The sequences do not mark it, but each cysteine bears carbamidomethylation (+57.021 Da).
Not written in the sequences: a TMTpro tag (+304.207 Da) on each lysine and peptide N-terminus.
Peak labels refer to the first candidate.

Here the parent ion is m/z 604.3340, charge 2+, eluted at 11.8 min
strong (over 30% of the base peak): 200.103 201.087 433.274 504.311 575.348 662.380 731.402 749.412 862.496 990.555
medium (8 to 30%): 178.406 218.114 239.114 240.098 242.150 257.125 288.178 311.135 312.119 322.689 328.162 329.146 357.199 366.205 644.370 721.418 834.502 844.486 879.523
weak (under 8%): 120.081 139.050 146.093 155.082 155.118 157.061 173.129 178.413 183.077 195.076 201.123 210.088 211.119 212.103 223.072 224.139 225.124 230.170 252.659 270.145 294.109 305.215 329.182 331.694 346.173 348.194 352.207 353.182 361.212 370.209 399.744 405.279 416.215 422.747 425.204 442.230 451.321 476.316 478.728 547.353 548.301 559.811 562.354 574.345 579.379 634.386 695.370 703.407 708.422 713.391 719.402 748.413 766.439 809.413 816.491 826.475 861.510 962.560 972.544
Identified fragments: 173.129 [int. SL-CO], 200.103 [y(2)-H2O], 201.087 [y(2)-NH3], 201.123 [int. SL], 218.114 [y(2)], 242.150 [int. LQ], 257.125 [int. QQ], 305.215 [intact tag], 328.162 [y(3)-H2O], 329.146 [y(3)-NH3], 329.182 [int. SLQ], 346.173 [y(3)], 370.209 [int. LQQ], 405.279 [a(1)], 416.215 [int. SSLQ], 433.274 [b(1)], 442.230 [y(4)-NH3], 476.316 [a(2)], 504.311 [b(2)], 547.353 [a(3)], 575.348 [b(3)], 634.386 [a(4)], 644.370 [b(4)-H2O], 662.380 [b(4)], 721.418 [a(5)], 731.402 [b(5)-H2O], 749.412 [b(5)], 834.502 [a(6)], 844.486 [b(6)-H2O], 862.496 [b(6)], 962.560 [a(7)], 972.544 [b(7)-H2O], 990.555 [b(7)]
Best candidate: QAASSLQQA (secure)
Modifications: only the fixed ones
Formula: C44[13C]7H87N13[15N]2O18
Calculated mass: 1206.6529 Da
Mass error: +0.4 ppm
Intensity explained: 74%
Backbone bonds with an ion: 7 of 8
Organism: Homo sapiens
Cleavage: one end was not made by the enzyme
Order not shown by the fragments: Q8-A9

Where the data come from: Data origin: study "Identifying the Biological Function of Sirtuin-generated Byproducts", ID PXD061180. The biological source of the sample is Homo sapiens. Experimental condition: strain: HCT116; material: cell lysate; extract: soluble fraction after 48-58 °C heat gradient; multiplexed treatments: water control, O-acetyl-ADP-ribose, ADP-ribose, nicotinamide, NAD, AMP (1 mM each). Proteins were cut into peptides with trypsin. For these measurements the instrument was Orbitrap Fusion Lumos and fragmentation was done by HCD.